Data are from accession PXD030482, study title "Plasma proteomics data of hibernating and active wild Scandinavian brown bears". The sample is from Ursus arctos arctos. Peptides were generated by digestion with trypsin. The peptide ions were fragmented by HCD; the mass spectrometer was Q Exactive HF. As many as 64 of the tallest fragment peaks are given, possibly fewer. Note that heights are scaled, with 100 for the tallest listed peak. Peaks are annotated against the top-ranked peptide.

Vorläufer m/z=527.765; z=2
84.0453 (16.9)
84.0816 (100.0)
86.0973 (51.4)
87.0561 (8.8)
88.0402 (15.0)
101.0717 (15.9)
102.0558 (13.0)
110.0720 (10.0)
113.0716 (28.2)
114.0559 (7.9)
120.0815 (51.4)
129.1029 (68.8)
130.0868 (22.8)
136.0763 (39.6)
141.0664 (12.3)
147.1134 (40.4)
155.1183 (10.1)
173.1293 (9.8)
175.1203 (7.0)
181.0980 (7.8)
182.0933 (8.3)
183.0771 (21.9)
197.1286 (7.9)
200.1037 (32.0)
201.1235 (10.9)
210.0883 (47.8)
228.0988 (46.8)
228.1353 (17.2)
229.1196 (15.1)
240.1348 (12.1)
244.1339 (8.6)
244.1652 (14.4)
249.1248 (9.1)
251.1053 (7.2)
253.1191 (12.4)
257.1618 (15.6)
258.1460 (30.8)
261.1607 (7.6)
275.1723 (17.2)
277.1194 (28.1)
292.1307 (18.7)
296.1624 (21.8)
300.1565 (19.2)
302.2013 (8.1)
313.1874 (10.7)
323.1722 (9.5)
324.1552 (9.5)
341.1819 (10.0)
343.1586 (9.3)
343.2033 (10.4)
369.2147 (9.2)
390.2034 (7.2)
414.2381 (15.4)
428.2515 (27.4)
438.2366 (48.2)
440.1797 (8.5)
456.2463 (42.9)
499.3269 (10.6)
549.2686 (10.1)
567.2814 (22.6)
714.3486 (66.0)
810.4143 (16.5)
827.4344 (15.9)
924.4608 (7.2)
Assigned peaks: 147.1134 -> y1 +K, 275.1723 -> y2 +Q, 438.2366 -> y3 +Y, 567.2814 -> y4 +E, 714.3486 -> y5 +F, 827.4344 -> y6 +L, 141.0664 -> b1 +[Delta:H(2)C(2)]-N, 228.0988 -> b2 +S, 341.1819 -> b3 +L, 129.1029 -> y1-H2O, 130.0868 -> y1-NH3, 257.1618 -> y2-H2O, 258.1460 -> y2-NH3, 549.2686 -> y4-H2O, 810.4143 -> y6-NH3, 210.0883 -> b2-H2O, 323.1722 -> b3-H2O, 324.1552 -> b3-NH3, 113.0716 -> a1, 200.1037 -> a2, 313.1874 -> a3, 173.1293 -> internal SL-CO, 201.1235 -> internal SL, 249.1248 -> internal FE-CO, 261.1607 -> internal LF, 277.1194 -> internal FE, 292.1307 -> internal YQ, 390.2034 -> internal LFE, 84.0453 -> Imm-E-H2O, 84.0816 -> Imm-K-NH3, 86.0973 -> Imm-L/I, 87.0561 -> Imm-N, 101.0717 -> Imm-Q, 102.0558 -> Imm-E, 120.0815 -> Imm-F, 136.0763 -> Imm-Y
Assignment: [Delta:H(2)C(2)]-NSLFEYQK, probability 90%
PTMs: an acetaldehyde adduct on the N-terminus | Explained intensity: 72% | Residues whose order the peaks leave open: none